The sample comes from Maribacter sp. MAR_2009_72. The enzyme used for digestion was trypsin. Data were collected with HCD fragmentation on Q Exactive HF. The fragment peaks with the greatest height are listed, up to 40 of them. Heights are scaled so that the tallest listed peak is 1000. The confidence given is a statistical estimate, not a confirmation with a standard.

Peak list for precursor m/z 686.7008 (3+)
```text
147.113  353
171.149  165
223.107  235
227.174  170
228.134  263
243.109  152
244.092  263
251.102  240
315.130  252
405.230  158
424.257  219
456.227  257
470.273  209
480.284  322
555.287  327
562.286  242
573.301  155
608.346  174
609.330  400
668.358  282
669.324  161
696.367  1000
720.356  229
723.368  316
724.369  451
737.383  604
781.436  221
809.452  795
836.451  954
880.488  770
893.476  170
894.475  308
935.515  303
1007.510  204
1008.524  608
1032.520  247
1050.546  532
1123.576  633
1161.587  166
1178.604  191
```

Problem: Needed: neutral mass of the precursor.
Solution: Result 2057.081 Da; calc: (m/z − 1.00728) × 3.

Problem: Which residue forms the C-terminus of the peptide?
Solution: K, that is, lysine.

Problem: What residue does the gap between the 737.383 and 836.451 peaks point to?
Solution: Taking the difference yields 99.068, in agreement with valine (V), residue mass 99.068.

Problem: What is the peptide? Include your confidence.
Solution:
- VVRDPELAQDVVQESFVK: high

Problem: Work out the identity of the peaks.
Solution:
mz,ion
147.11,y1
171.15,a2
228.13,int(VQ)
244.09,int(QD)
315.13,int(AQD)
405.23,b7++
470.27,b4
480.28,y4
562.29,b10++
609.33,y5
696.37,b6
720.36,y6-NH3
737.38,y6
809.45,b7
836.45,y7
880.49,b8
935.52,y8
1050.55,y9
1123.58,b10
1161.59,y10-NH3
1178.60,y10

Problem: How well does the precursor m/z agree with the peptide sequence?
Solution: Theoretical m/z 686.7004; mass error +0.6 ppm.